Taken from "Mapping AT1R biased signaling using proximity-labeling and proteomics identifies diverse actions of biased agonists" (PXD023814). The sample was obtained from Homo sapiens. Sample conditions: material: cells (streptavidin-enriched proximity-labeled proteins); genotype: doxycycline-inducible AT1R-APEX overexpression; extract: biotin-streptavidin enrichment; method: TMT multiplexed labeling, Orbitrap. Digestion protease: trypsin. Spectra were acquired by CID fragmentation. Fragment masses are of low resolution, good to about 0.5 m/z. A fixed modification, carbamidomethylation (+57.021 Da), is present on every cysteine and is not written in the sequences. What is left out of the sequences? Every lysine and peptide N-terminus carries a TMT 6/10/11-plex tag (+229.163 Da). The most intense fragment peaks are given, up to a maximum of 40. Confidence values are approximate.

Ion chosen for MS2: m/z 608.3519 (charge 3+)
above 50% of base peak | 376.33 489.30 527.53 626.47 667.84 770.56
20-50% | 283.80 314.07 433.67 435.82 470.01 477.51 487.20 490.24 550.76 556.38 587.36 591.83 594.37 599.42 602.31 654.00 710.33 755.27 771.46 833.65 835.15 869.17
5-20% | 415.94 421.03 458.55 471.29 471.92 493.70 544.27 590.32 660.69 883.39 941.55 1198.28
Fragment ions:
376.33 y1
489.30 y2
626.47 y3
755.27 y4
883.39 y5
527.53 y7^2+
487.20 b3
770.56 b6
599.42 b10^2+
667.84 b11^2+
590.32 b10-H2O^2+
602.31 p-H2O^3+
490.24 y2 iso1
Peptide call: GLSPADVAQEHLK (confidence 99%)
Modified residues: only the fixed ones
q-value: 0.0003
From protein: Zinc finger protein GLI2 (GLI2, P10070)
Residues: 147-159
Organism: Homo sapiens
Measured neutral mass: 1822.034 Da